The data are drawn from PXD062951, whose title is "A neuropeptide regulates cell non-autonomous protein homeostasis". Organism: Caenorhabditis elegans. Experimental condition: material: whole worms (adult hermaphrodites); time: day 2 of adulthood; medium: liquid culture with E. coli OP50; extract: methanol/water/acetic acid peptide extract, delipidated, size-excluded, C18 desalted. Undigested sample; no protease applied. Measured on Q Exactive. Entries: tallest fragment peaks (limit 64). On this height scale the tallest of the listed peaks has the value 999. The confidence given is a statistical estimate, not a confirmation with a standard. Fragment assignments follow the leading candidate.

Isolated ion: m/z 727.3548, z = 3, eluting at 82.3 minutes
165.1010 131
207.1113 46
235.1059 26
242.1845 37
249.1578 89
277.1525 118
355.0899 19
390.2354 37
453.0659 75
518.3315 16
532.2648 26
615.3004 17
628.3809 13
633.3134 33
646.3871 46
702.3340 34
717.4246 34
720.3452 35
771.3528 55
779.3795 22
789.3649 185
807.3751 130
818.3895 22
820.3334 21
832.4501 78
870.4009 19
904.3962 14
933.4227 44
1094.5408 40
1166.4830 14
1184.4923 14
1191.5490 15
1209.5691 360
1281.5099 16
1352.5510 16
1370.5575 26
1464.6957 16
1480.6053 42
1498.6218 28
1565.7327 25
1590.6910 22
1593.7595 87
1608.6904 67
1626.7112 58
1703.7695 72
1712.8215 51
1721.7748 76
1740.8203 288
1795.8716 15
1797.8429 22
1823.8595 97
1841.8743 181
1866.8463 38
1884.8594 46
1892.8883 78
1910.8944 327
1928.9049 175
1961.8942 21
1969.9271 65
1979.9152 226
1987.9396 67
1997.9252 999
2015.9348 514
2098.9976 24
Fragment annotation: y1 (165.10) | LK internal (242.18) | a2 (249.16) | b2 (277.15) | b3 (390.24) | b4 (518.33) | PRMF internal (532.26) | b5-H2O (628.38) | PRMFT internal (633.31) | b5 (646.39) | b6 (717.42) | PRMFTS internal (720.35) | b7 (832.45) | b9 (1094.54) | y10-NH3 (1184.49) | b10-H2O (1191.55) | b10 (1209.57) | b13 (1593.76) | a14 (1712.82) | b14 (1740.82) | b15-H2O (1823.86) | b15 (1841.87) | b16-H2O (1910.89) | b16 (1928.90) | a17 (1987.94) | b17-H2O (1997.93) | b17 (2015.93)
Interpretation: LYLKQADFDDPRMFTSSF-[Amidated]
Probability: 99%
Mods: amidation on the C-terminus
Formula: C100H146N24O29S
Monoisotopic mass: 2179.0408 Da
Error: +0.8 ppm
Share of listed intensity explained: 69%
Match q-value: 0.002
Organism: Caenorhabditis elegans
Residues the ladder does not order: L1-Y2, F8-D9, P11-M13